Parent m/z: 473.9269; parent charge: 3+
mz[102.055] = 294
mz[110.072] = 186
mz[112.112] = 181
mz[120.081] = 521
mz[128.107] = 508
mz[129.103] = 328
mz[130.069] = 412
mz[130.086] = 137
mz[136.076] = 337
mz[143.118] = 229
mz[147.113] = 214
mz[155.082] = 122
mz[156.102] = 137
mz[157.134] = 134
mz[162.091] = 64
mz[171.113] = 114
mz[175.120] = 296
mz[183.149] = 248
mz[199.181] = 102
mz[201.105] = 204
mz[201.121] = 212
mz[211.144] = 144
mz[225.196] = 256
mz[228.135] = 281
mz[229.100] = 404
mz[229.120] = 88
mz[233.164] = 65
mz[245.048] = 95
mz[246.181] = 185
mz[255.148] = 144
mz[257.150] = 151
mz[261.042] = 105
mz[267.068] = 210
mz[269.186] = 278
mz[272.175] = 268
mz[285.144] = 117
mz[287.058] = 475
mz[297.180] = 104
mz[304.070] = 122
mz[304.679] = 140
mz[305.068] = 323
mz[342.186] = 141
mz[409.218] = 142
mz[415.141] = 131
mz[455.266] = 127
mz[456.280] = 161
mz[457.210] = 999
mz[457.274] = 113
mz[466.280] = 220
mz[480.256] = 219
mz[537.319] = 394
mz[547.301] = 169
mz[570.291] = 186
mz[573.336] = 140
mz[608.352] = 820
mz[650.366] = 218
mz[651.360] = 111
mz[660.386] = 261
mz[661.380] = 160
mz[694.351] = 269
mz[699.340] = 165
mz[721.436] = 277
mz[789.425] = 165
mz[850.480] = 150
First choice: (+26)-MALDIEIAAYRK [strong]
Error: -0.2 ppm | Matched intensity: 40% | Neutral mass: 1418.759 Da | Stretches of unproven order: M1-A2, Y10-R11
Labelled peaks: b4 457.21, y5 608.35, a1 130.07, b2 229.10, y4 537.32, Imm-Y 136.08, y1-H2O 129.10, Imm-E 102.06, y6 721.44, y3 466.28, y1 147.11, a2 201.11, b5 570.29, b6 699.34, y7 850.48, b3 342.19, y5++ 304.68, y1-NH3 130.09

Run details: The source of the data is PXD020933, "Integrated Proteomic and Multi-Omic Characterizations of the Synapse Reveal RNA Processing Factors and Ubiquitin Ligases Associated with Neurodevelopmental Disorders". Species listed for the study: Homo sapiens and Mus musculus. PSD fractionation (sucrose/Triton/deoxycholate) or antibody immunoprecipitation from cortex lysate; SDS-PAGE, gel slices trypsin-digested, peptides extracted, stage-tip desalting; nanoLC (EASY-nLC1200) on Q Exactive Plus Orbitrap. The sample: strain: hiPSC-derived induced neurons; material: induced neurons; time: 3 weeks; extract: postsynaptic density fraction. Cleavage enzyme: trypsin. Fragmentation by HCD.